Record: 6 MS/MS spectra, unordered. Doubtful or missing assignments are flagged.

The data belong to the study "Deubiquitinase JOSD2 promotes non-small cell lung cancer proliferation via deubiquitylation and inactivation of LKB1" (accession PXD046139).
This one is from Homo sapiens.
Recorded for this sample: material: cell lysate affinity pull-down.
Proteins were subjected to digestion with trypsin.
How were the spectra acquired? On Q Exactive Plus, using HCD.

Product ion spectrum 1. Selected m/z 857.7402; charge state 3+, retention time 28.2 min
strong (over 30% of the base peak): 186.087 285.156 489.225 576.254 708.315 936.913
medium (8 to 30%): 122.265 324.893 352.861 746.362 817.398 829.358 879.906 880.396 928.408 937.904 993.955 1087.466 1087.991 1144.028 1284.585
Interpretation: GQVLSTINTNQMNN[Deamidated]THAAVSPC[Carbamidomethyl]GR
Confidence in the match: toss-up
Not ruled out: GQVLSTINTNQMN[Deamidated]NTHAAVSPC[Carbamidomethyl]GR [toss-up]
The fragments leave the site open.
Labelled peaks (top candidate): b2 186.087, b3 285.156, y4 489.225, y5 576.254, y13++ 708.315, y7 746.362, y8 817.398, y15++ 829.358, y17-NH3++ 928.408, y17++ 936.913, y21++ 1144.028, y12 1284.585

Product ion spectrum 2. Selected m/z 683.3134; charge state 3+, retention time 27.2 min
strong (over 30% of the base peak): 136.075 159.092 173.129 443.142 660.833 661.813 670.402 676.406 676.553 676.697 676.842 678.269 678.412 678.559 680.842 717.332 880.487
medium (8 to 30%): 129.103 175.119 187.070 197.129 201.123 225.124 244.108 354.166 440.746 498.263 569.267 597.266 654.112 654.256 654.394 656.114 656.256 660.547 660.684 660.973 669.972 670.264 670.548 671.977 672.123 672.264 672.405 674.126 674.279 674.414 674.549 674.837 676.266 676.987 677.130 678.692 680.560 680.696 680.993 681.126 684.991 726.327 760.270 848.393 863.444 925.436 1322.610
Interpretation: [Glu->pyro-Glu]-ELEGWEPDDDPIEEHKK
Confidence in the match: long shot
Labelled peaks: y1-H2O 129.103, Imm-W 159.092, a2 197.129, b2 225.124, b3 354.166, y7++ 440.746, internal PDDD 443.142, y8++ 498.263, a5 569.267, b5 597.266, y11++ 661.813, y12-H2O++ 717.332, y12++ 726.327, y7 880.487, y11 1322.610

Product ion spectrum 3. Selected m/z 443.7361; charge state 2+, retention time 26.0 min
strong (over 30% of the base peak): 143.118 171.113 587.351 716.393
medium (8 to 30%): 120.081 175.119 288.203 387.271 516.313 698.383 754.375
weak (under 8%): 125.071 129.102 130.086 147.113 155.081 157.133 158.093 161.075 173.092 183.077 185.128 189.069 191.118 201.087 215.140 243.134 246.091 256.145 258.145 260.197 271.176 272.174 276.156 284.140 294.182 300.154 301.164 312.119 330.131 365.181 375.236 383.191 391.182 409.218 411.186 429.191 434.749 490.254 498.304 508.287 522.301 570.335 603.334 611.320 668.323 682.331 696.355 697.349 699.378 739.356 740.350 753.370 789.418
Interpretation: PWIVDEK
Confidence in the match: very likely
Precursor mass error: -2.2 ppm | Intensity explained: 8%
Labelled peaks: y1-H2O 129.102, y1-NH3 130.086, y1 147.113, a2 256.145, y2-H2O 258.145, y2 276.156, b2 284.140, y3 391.182, y4 490.254, y5 603.334, b5 611.320, y6 789.418

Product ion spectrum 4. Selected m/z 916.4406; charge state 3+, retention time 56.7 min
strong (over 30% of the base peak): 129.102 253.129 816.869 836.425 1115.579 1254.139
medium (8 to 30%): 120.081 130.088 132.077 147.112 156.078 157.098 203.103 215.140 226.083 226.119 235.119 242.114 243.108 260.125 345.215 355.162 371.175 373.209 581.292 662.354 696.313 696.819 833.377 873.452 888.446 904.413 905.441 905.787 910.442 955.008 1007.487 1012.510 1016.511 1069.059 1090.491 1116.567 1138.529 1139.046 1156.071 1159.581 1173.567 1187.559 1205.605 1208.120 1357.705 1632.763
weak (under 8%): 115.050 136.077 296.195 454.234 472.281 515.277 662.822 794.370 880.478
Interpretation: KN[Deamidated]GTLFPEQVPSGPGFGEAGAEWAGDK
Confidence in the match: likely
Labelled peaks: Imm-F 120.081, y1-H2O 129.102, y1-NH3 130.088, y1 147.112, b2-H2O 226.119, internal PSG 242.114, internal PEQ 355.162, b5 515.277, b6 662.354, y14++ 696.313, y14++ 13C 696.819, y17++ 816.869, y8 833.377, b8 888.446, y9 904.413, parent-H2O+++ 910.442, b9 1016.511, y11 1090.491, b10 1115.579, y23++ 1173.567

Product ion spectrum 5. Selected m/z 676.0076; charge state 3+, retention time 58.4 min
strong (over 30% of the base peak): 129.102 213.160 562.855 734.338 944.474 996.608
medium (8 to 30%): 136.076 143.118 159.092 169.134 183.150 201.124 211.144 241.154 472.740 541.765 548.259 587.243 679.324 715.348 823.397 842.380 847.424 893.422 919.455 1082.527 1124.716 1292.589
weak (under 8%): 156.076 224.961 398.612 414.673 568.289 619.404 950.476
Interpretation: [Delta:H(2)C(2)]-TLLDQHGQYPIWMNQR
Confidence in the match: long shot
Labelled peaks: Imm-Y 136.076, Imm-W 159.092, internal PI-CO 183.150, internal PI 211.144, a2 213.160, b2 241.154, y7++ 472.740, b9++ 541.765, y4 548.259, y11++ 715.348, y5 734.338, y6 847.424, y14++ 893.422, b8 919.455, y7 944.474, b9 1082.527

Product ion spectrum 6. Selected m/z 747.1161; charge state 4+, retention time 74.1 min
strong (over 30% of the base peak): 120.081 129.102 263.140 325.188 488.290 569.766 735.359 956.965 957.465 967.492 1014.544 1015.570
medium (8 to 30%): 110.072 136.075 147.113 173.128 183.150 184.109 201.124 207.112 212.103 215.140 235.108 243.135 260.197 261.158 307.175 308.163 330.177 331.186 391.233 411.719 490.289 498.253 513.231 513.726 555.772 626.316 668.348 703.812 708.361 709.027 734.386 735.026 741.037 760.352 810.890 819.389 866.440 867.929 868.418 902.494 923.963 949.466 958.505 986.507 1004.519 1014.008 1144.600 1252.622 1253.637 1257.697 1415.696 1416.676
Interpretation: KC[Carbamidomethyl]IDHNQEILLTIVNDC[Carbamidomethyl]IHMFENK selected as M+1
Confidence in the match: very likely
Intensity explained: 18%
Labelled peaks: Imm-H 110.072, Imm-F 120.081, y1-H2O 129.102, y1 147.113, y2 261.158, b8++ 513.231, b9++ 569.766, b10++ 626.316, y11++ 703.812, y12++ 760.352, y13++ 810.890, y15++ 923.963